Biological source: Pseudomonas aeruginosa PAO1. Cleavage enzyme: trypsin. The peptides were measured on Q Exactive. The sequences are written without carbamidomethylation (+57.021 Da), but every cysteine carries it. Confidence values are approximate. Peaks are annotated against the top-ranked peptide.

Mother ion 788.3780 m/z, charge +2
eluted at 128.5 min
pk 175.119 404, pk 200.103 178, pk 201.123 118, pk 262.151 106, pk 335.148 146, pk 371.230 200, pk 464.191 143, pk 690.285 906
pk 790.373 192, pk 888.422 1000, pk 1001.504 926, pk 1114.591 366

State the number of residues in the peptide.
14 residues.

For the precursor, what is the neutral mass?
Using (m/z − 1.00728) × 2, the mass is 1574.741 Da.

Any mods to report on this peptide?
The answer is no.

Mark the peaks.
175.119	y1
335.148	y2
464.191	y3
690.285	y5
888.422	y7
1001.504	y8
1114.591	y9

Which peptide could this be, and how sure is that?
ADGSMLLVVPEECR 99%

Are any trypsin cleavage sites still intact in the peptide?
No site was missed.

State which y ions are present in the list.
y1, y2, y3, y5, y7, y8 and y9.